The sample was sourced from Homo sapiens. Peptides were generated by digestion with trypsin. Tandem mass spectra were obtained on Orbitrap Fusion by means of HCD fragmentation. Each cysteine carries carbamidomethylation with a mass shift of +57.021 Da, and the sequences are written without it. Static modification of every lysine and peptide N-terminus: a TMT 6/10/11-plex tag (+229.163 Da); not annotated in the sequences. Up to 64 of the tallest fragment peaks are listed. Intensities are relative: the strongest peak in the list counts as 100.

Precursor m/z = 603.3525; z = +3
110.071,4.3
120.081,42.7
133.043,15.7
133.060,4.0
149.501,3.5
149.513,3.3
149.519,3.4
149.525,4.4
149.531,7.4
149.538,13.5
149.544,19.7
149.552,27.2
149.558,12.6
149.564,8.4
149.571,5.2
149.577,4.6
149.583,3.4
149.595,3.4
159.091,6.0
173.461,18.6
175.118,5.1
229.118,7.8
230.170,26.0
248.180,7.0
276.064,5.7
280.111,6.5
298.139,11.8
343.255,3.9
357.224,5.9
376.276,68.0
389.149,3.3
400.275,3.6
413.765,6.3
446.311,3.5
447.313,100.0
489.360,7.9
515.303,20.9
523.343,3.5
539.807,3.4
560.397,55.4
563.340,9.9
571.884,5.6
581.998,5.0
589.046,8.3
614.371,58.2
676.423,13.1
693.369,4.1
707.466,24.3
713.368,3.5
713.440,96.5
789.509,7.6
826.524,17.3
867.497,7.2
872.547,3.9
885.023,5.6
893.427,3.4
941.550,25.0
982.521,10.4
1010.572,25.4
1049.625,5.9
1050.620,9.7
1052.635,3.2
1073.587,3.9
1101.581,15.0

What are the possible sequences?
AVDVVLDCFLAK
Match confidence: 0.99
Could also be: nothing close

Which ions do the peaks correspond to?
120.081	imm(F)
133.043	imm(C(cam))
229.118	int(LD)
230.170	intact tag
276.064	int(DC)
376.276	y1+
389.149	int(LDC)
400.275	b2+
447.313	y2+
515.303	b3+
560.397	y3+
614.371	b4+
707.466	y4+
713.440	b5+
826.524	b6+
867.497	y5+
941.550	b7+
982.521	y6+
1073.587	a8+
1101.581	b8+

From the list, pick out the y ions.
y1, y2, y3, y4, y5 and y6.